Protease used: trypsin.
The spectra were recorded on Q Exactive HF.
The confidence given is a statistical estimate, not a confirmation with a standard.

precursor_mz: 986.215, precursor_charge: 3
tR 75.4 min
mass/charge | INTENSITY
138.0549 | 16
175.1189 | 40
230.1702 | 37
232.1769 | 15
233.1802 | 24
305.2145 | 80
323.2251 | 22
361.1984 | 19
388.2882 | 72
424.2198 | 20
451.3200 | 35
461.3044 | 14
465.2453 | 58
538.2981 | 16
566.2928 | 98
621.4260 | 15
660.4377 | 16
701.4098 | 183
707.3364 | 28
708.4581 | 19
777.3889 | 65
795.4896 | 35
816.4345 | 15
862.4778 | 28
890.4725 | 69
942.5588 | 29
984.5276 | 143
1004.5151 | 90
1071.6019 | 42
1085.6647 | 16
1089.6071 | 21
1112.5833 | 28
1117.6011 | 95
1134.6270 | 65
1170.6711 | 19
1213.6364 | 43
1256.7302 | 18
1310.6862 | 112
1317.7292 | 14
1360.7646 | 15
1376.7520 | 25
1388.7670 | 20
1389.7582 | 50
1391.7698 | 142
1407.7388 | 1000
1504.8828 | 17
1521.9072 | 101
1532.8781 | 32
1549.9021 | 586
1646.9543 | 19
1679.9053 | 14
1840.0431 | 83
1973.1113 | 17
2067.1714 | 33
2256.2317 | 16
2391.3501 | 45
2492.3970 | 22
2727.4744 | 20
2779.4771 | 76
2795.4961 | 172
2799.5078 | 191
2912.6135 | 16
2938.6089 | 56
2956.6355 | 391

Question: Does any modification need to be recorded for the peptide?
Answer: The answer is yes: a TMTpro tag on the N-terminus, carbamidomethylation on C1 and a TMTpro tag on K8.

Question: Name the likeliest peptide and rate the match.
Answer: [+304.2071]-C[+57.0215]TPNINLK[+304.2071]PPTQPADQLVWR [99%]

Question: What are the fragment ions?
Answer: 1407.7388 y12, 1549.9021 b8, 2956.6355 prec, 701.4098 y5, 984.5276 y8, 1391.7698 b19^2, 1310.6862 y11, 1521.9072 a8, 566.2928 b2, 1117.6011 b7, 1004.5151 b6, 1840.0431 y13, 305.2145 cleaved tag, 890.4725 b5, 777.3889 b4, 465.2453 b1, 2391.3501 y18, 1213.6364 y10, 175.1189 y1, 2067.1714 y15, 1532.8781 b8-NH3, 1112.5833 y9, 862.4778 a5, 2492.3970 y19, 1089.6071 a7, 424.2198 int. PPTQ, 361.1984 y2, 1646.9543 b9, 1973.1113 b12, 660.4377 int. NLK[+304.2071], 538.2981 a2, 2256.2317 b15, 816.4345 y6

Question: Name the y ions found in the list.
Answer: y1, y2, y5, y6, y8, y9, y10, y11, y12, y13, y15, y18 and y19.

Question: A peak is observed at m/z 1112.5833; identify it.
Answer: For m/z 1112.5833, the assignment is y9: the last 9 residues (QPADQLVWR), charge 1+.